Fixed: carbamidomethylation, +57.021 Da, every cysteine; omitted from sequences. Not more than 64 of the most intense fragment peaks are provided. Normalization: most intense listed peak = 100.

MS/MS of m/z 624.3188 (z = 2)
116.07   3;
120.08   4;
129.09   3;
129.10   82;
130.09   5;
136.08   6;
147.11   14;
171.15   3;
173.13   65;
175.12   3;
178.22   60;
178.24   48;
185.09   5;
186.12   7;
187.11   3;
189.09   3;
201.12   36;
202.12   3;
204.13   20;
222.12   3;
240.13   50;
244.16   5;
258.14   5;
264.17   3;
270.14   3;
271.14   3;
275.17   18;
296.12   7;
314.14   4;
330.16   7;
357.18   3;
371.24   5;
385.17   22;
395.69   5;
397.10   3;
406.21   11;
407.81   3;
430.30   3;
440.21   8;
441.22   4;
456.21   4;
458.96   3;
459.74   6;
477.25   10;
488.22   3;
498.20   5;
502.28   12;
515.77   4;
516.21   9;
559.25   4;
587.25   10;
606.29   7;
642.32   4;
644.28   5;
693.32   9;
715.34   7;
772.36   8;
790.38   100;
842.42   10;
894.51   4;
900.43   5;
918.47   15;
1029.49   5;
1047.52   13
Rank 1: SLEKPSEAMAGK, almost certain, 99%
Molecular formula: C52H90N14O19S
Theoretical neutral mass: 1246.6227 Da
Explained intensity: 64%
Cleavages seen: 10 of 11
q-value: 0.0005
Precursor neutral mass: 1246.623 Da
Order taken from the database: S1-L2
Peak identities: 790.38 is y8 | 129.10 is y1-H2O | 173.13 is a2 | 201.12 is b2 | 385.17 is internal PSEA | 204.13 is y2 | 275.17 is y3 | 918.47 is y9 | 147.11 is y1 | 1047.52 is y10 | 406.21 is y4 | 842.42 is b8 | 587.25 is internal PSEAMA | 477.25 is y5 | 693.32 is y7 | 516.21 is internal PSEAM | 772.36 is y8-H2O | 606.29 is y6 | 186.12 is y2-H2O | 296.12 is internal PSE-H2O | 330.16 is b3 | 459.74 is y9 2+ | 1029.49 is y10-H2O | 130.09 is y1-NH3 | 258.14 is y3-NH3 | 395.69 is y8 2+ | 185.09 is internal PS | 314.14 is internal PSE | 187.11 is y2-NH3 | 202.12 is b2 isotope

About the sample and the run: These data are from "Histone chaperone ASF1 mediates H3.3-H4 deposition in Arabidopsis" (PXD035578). The origin of the sample is Arabidopsis thaliana. The digesting enzyme was trypsin. How were the ions fragmented? By HCD.